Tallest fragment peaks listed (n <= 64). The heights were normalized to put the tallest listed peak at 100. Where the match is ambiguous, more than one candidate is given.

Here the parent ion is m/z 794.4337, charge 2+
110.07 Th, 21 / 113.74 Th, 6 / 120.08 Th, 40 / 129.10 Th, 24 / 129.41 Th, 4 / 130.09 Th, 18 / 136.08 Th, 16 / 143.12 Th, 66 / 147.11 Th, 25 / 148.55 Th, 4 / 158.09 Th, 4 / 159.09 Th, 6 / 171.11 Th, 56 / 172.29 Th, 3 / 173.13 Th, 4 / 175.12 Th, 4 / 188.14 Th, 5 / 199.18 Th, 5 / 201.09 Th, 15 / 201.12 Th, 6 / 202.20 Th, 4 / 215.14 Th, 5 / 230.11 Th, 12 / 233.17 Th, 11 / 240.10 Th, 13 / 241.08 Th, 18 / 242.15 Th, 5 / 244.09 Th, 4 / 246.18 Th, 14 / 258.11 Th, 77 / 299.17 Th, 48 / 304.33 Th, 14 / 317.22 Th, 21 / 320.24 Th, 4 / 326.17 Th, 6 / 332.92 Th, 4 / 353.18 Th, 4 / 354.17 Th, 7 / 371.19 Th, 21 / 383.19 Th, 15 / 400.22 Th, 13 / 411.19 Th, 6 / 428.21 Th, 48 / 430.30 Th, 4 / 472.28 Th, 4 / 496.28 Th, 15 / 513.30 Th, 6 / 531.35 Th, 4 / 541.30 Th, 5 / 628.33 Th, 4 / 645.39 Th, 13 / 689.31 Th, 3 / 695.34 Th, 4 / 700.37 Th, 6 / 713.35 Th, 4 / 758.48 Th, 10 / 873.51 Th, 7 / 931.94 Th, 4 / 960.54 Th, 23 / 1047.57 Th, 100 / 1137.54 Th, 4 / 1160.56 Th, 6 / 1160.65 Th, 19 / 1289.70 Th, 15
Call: GLQEISSDINTLAVK, confident, 99%
Modified residues: none
Molecular formula: C68H118N18O25
Theoretical neutral mass: 1586.8516 Da
Error: +0.8 ppm
Bond coverage: 13 of 14
Observed mass: 1586.853 Da
Stretches of unproven order: G1-L2
Matched peaks: 147.11 y1 | 246.18 y2 | 317.22 y3 | 430.30 y4 | 531.35 y5 | 645.39 y6 | 758.48 y7 | 873.51 y8 | 960.54 y9 | 1047.57 y10 | 1160.65 y11 | 1289.70 y12 | 171.11 b2 | 299.17 b3 | 428.21 b4 | 541.30 b5 | 628.33 b6 | 129.10 y1-H2O | 130.09 y1-NH3 | 700.37 y13-H2O²⁺ | 411.19 b4-NH3 | 143.12 a2 | 400.22 a4 | 513.30 a5 | 173.13 int IS-CO | 201.12 int IS | 215.14 int TL | 230.11 int QE-CO | 240.10 int QE-H2O | 242.15 int LQ | 258.11 int QE | 353.18 int LQE-H2O | 371.19 int LQE

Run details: Proteins were cut into peptides with trypsin. Mass spectrometer: Q Exactive.